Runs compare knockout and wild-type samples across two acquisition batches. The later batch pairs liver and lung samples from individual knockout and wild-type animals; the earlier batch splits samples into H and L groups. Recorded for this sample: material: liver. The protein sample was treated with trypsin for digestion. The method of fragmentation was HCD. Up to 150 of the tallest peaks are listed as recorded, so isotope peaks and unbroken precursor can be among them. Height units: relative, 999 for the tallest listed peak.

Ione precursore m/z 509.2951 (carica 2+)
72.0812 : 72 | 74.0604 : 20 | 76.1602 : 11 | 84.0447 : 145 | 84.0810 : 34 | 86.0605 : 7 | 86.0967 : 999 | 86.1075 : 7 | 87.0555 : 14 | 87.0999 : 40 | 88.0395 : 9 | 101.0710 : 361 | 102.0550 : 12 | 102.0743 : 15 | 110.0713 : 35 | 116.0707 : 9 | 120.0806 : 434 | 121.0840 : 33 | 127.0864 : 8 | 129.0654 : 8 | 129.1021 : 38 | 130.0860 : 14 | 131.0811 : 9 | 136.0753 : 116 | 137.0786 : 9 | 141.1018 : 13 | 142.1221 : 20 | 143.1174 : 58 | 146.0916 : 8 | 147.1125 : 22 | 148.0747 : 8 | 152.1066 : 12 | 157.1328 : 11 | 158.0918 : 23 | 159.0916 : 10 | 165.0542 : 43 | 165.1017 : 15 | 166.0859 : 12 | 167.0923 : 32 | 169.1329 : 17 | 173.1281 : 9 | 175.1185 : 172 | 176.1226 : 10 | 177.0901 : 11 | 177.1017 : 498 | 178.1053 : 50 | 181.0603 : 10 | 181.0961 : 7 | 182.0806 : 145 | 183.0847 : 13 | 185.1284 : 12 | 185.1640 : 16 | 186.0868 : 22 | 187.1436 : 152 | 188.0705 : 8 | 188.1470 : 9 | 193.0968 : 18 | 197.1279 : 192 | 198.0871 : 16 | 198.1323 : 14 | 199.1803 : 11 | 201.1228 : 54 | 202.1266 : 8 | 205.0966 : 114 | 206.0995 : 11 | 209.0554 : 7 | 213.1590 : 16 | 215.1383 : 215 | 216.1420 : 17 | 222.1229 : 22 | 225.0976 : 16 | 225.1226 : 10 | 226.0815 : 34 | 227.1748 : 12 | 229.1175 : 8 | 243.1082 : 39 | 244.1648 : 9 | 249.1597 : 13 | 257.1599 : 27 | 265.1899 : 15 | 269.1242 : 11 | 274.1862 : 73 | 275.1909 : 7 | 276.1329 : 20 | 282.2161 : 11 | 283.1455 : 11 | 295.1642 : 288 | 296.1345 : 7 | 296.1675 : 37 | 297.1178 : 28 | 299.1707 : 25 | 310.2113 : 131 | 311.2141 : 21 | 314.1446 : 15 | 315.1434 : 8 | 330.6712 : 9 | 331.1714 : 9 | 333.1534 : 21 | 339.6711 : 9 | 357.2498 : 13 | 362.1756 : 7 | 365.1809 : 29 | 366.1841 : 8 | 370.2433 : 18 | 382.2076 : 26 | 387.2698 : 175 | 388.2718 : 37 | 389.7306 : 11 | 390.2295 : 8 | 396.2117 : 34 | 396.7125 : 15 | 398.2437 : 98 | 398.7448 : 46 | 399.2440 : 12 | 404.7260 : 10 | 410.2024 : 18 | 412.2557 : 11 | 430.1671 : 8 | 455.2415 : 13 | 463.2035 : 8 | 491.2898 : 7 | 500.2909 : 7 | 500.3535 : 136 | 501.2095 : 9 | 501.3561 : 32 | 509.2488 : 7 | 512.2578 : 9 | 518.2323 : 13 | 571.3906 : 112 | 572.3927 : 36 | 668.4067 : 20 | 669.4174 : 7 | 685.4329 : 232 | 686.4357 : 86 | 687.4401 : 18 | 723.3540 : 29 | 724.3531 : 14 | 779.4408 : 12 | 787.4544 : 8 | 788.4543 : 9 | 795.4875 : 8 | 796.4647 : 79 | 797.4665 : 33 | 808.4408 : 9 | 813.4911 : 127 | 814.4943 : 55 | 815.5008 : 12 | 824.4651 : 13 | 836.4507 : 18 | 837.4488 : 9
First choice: GFQNAILVR
ID confidence: fairly high, 90%
Not ruled out: GFQNALIVR, very low, 10%
Leucine and isoleucine cannot be told apart here.
Modified residues: none
Monoisotopic mass: 1016.5767 Da
Precursor mass error: -1.0 ppm
Backbone bonds with an ion: 7 of 8
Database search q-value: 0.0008
Precursor neutral mass: 1016.576 Da
Cleavage: one end was not made by the enzyme
Residues whose order the peaks leave open: G1-F2
Peak identities, assuming the first:
m/z 72.08: immonium V
m/z 84.04: immonium Q-NH3
m/z 86.10: immonium L/I
m/z 87.06: immonium N
m/z 87.10: immonium L/I 13C
m/z 101.07: immonium Q
m/z 102.07: immonium Q 13C
m/z 120.08: immonium F
m/z 121.08: immonium F 13C
m/z 157.13: AI-CO internal
m/z 158.09: y1-NH3+
m/z 175.12: y1+
m/z 176.12: y1+ 13C
m/z 177.10: a2+
m/z 178.11: a2+ 13C
m/z 185.13: AI internal
m/z 185.16: LV-CO internal
m/z 186.09: NA internal
m/z 199.18: IL-CO internal
m/z 205.10: b2+
m/z 206.10: b2+ 13C
m/z 213.16: LV internal
m/z 227.17: IL internal
m/z 243.11: QN internal
m/z 257.16: y2-NH3+
m/z 274.19: y2+
m/z 275.19: y2+ 13C
m/z 276.13: FQ internal
m/z 299.17: NAI internal
m/z 314.14: QNA internal
m/z 315.14: b3-H2O+
m/z 333.15: b3+
m/z 370.24: y3-NH3+
m/z 387.27: y3+
m/z 388.27: y3+ 13C
m/z 412.26: NAIL internal
m/z 430.17: b4-NH3+
m/z 500.29: p-H2O++
m/z 500.35: y4+
m/z 501.21: b5-NH3+
m/z 501.36: y4+ 13C
m/z 518.23: b5+
m/z 571.39: y5+
m/z 572.39: y5+ 13C
m/z 668.41: y6-NH3+
m/z 685.43: y6+
m/z 686.44: y6+ 13C
m/z 687.44: y6+ 13C2
m/z 796.46: y7-NH3+
m/z 797.47: y7-NH3+ 13C
m/z 813.49: y7+
m/z 814.49: y7+ 13C
m/z 815.50: y7+ 13C2